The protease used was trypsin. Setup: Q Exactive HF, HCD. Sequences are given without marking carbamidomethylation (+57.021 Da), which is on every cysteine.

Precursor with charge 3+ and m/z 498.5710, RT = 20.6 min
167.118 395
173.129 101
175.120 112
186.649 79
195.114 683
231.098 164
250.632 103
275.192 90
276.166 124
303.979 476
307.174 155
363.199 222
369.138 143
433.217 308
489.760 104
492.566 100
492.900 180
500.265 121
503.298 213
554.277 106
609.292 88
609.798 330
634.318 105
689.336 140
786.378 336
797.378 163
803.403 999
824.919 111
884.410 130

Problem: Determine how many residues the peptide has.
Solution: It has 12 residues.

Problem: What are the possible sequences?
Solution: EEQELHDIHSTR, 99%

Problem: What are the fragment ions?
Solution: 175.12: y1 | 231.10: a2 | 250.63: y4^2+ | 276.17: y2 | 307.17: y5^2+ | 363.20: y3 | 369.14: b3-H2O | 433.22: y7^2+ | 489.76: y8^2+ | 492.57: p-H2O^3+ | 492.90: p-NH3^3+ | 500.27: y4 | 554.28: y9^2+ | 609.80: y10-NH3^2+

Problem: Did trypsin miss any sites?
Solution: None present.

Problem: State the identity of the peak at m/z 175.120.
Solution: m/z 175.120 is due to y1, that is, the last residue (R), charge 1+.

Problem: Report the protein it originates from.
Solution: Neuronal membrane glycoprotein M6-a (gpm6ab, Q6DI17), residues 265 to 276; it is shared, with other genes numbering 1.